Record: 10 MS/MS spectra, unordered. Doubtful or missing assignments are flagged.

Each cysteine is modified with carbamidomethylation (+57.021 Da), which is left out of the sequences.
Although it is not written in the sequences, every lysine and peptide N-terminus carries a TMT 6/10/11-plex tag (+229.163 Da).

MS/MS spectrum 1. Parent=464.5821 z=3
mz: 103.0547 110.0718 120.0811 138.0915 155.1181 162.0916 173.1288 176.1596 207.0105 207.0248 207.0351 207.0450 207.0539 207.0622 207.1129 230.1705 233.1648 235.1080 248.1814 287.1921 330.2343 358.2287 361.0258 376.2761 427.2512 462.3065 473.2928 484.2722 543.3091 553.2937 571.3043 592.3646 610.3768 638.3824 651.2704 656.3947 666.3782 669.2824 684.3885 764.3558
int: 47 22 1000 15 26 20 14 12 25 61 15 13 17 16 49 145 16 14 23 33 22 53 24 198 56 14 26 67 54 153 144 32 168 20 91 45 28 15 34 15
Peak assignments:
376.28	y1 +K
610.38	y3 +FS
287.19	b1 +G
358.23	b2 +A
669.28	b5 +S(+79.97)GS
592.36	y3-H2O
427.25	b3-H3PO4
484.27	b4-H3PO4
571.30	b5-H3PO4
651.27	b5-H2O
684.39	b6-H3PO4
764.36	b6-H2O
330.23	a2
207.11	int(FS-CO)
235.11	int(FS)
120.08	imm F
230.17	tag ion
Ranking: {"GAS(+79.97)GSIFSK": "confident"}

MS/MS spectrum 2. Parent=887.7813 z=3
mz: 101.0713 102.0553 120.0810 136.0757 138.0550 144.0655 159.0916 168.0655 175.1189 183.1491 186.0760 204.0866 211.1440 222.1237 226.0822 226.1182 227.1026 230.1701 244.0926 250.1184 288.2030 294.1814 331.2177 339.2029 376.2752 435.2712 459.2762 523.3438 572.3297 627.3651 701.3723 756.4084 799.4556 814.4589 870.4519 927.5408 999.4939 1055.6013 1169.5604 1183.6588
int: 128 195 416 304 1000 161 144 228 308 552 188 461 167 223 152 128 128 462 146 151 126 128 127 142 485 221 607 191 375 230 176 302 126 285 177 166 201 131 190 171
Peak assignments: no ion series assigned
Ranking: unassigned

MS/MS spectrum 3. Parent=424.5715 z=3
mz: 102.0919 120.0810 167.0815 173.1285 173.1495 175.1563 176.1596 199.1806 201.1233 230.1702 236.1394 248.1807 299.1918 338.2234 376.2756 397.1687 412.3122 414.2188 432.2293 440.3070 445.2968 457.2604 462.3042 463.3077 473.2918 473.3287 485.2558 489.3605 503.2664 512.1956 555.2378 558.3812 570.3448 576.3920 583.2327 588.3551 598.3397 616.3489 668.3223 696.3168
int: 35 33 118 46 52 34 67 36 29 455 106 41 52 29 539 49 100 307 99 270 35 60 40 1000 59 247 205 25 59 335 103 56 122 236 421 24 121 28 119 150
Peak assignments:
376.28	y1 +K
463.31	y2 +S
576.39	y3 +L
397.17	b1 +S(+79.97)
512.20	b2 +D
583.23	b3 +A
696.32	b4 +L
445.30	y2-H2O
558.38	y3-H2O
414.22	b2-H3PO4
485.26	b3-H3PO4
598.34	b4-H3PO4
555.24	a3
668.32	a4
173.13	int(LS-CO)
201.12	int(LS)
230.17	tag ion
Ranking: {"S(+79.97)DALLSK": "confident"}

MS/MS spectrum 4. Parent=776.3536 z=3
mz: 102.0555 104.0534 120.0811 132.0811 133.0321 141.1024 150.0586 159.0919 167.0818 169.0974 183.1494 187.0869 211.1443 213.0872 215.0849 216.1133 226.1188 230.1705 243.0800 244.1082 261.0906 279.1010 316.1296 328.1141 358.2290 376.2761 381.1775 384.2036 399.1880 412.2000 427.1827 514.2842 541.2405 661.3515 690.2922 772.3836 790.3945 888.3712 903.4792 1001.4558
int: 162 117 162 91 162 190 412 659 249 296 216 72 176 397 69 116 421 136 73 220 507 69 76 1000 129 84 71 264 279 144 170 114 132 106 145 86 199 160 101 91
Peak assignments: no ion series assigned
Ranking: no reliable match

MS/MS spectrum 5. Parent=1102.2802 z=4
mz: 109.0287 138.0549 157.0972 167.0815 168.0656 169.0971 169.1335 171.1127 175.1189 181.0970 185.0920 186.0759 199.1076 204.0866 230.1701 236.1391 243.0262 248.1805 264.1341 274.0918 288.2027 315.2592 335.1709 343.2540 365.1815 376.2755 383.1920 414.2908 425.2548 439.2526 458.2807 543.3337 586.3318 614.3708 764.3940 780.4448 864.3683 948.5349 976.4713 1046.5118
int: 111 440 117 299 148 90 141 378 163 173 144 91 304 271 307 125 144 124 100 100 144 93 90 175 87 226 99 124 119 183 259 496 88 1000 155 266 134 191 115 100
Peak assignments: no ion series assigned
Ranking: unassigned

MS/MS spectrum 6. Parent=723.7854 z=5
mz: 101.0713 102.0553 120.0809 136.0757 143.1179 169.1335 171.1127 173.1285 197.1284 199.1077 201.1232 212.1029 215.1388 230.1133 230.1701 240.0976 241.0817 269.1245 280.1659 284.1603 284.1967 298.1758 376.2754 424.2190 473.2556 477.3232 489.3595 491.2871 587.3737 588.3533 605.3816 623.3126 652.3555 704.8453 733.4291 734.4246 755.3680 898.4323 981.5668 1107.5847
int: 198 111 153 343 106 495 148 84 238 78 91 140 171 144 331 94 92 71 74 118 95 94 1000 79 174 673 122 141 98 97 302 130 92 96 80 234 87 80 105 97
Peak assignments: no ion series assigned
Ranking: not identified

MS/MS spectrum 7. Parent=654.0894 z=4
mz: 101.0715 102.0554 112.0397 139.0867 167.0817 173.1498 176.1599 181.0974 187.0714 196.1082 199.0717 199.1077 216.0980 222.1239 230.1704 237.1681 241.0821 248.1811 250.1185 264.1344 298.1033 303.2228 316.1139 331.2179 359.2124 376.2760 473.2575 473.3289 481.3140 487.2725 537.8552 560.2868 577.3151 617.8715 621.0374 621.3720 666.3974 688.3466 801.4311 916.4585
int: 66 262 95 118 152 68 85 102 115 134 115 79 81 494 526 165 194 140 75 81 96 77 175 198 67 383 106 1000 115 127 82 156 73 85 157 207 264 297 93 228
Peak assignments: no ion series assigned
Ranking: no reliable match

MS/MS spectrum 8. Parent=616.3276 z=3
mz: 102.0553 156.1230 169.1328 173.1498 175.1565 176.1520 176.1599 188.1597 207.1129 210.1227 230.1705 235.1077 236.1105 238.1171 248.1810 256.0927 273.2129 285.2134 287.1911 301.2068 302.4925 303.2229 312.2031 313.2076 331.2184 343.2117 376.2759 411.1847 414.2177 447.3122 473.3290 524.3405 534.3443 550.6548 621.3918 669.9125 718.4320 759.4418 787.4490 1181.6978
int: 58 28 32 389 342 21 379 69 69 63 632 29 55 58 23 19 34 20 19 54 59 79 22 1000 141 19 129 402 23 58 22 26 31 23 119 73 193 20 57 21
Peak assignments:
376.28	y1 +K
447.31	y2 +A
534.34	y3 +S
718.43	y5 +PS
411.18	b1 +T(+79.97)
787.45	y6-H3PO4
669.91	y9-H3PO4^2
230.17	tag ion
Ranking: {"T(+79.97)PPKS(+79.97)PSSAK": "confident"}

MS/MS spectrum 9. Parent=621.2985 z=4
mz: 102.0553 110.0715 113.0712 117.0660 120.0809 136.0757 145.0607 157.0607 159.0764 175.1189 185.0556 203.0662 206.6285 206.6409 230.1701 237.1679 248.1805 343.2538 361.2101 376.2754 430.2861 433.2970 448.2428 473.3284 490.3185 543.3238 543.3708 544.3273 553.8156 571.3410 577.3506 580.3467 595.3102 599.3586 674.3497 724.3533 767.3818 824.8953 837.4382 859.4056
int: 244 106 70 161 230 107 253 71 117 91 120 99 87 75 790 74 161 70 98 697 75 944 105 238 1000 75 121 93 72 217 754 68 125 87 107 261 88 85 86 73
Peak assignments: no ion series assigned
Ranking: no confident match

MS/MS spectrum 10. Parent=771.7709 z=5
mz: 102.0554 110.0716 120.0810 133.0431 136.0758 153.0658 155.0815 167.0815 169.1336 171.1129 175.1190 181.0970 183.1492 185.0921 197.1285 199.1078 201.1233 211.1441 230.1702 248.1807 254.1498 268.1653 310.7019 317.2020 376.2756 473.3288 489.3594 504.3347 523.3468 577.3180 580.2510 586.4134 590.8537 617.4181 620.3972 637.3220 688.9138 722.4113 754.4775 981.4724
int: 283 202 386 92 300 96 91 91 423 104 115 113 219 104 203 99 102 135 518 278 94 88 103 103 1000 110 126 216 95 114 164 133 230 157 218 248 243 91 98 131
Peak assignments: no ion series assigned
Ranking: not identified

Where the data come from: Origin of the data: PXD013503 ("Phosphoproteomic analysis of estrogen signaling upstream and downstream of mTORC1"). The sample material stems from Homo sapiens. These spectra were measured on Q Exactive.